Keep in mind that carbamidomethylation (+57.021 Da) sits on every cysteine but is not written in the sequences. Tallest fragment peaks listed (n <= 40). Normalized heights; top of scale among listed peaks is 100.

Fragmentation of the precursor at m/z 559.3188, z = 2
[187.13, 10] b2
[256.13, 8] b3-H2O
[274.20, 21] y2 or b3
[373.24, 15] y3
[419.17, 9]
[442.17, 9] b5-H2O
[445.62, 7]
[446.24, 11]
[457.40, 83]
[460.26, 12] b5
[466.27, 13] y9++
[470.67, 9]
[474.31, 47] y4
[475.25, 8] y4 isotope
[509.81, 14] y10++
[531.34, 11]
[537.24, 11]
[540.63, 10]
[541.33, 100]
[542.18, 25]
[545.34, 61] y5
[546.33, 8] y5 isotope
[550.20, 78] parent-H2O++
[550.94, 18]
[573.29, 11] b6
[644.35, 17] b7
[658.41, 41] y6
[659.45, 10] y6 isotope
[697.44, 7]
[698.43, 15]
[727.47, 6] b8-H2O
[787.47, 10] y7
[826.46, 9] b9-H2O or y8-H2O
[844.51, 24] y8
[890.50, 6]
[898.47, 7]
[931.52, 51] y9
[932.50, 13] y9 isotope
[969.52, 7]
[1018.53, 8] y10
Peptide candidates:
  VSSGELATVVR	99%
Modified residues: none
Chemical formula: C47H84N14O17
Monoisotopic mass: 1116.6139 Da
Share of listed intensity explained: 60%
Order not fixed by the main ion series: V9-R11

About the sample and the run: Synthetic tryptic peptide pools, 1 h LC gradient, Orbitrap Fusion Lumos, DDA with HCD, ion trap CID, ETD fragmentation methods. Recorded for this sample: run type: standard; material: synthetic tryptic peptide pool. Peptide fragmentation: CID. Expect fragment mass errors of up to 0.5 m/z. The sample consists of synthetic peptides.